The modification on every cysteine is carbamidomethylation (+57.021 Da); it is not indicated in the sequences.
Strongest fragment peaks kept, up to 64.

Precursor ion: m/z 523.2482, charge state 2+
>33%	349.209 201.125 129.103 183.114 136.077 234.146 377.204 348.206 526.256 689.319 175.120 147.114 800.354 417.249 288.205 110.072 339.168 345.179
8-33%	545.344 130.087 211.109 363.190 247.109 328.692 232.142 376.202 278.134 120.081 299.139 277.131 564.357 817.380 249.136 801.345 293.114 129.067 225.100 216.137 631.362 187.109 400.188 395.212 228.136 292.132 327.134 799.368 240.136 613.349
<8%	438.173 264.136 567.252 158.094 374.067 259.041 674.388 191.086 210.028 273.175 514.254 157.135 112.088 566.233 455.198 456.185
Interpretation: EVQYYESK
Certainty: high, 99%
Formula: C47H68N10O17; Calculated mass: 1044.4764 Da; Cleavages seen: 6 of 7; Observed mass: 1044.482 Da; Order not shown by the fragments: E1-V2
Peak identities:
mz,ion
201.125,a2
129.103,y1-H2O
136.077,imm(Y)
234.146,y2
526.256,y4
689.319,y5
147.114,y1
800.354,y6-NH3
339.168,b3-H2O
345.179,y3-H2O
130.087,y1-NH3
211.109,b2-H2O
363.190,y3
817.380,y6
216.137,y2-H2O
400.188,y6-H2O(2+)
799.368,y6-H2O
455.198,int. QYY

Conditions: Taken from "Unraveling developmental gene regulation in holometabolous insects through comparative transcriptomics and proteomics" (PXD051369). The sample is from Bombyx mori. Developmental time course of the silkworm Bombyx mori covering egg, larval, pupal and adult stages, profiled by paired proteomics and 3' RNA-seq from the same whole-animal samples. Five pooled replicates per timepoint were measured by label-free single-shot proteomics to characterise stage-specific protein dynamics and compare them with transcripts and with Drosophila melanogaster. Sample details: material: whole animal; time: egg, freshly laid (white); stage: egg. The protease here was trypsin. Acquired on Orbitrap Exploris 480 with HCD.